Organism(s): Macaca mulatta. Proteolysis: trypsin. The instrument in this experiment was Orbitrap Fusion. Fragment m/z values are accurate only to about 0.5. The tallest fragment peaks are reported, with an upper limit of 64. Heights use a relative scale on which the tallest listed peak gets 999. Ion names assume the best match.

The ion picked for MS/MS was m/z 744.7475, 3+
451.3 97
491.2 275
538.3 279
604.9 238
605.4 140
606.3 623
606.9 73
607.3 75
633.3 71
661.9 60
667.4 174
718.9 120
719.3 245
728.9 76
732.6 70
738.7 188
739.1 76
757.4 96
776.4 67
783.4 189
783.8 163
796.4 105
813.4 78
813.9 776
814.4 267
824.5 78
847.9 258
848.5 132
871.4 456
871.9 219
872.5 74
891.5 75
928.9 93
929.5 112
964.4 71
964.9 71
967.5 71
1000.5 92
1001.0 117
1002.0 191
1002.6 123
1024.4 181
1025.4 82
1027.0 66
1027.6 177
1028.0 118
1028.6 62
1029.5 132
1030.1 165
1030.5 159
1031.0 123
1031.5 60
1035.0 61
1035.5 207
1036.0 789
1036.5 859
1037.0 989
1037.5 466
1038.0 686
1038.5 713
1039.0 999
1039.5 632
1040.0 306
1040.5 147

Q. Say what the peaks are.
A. 813.9 y10++, 606.3 b3, 871.4 y11++, 538.3 y2, 491.2 b2, 847.9 b11++, 719.3 b4, 604.9 b6++, 783.4 b10++, 1024.4 y7, 667.4 y3, 718.9 b9++, 929.5 y12++, 796.4 y4, 451.3 y1, 757.4 y9++, 1025.4 y7 isotope, 728.9 y8++, 891.5 b12++, 967.5 y6, 633.3 b7++, 776.4 b5, 661.9 b8++

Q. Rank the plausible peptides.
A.
1. (+304.21)-ADDLGK(+304.21)GGNEESK(+304.21), probability 0.99

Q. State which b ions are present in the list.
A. b2, b3, b4, b5, b6, b7, b8, b9, b10, b11 and b12.

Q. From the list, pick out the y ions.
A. y1, y2, y3, y4, y6, y7, y8, y9, y10, y11 and y12.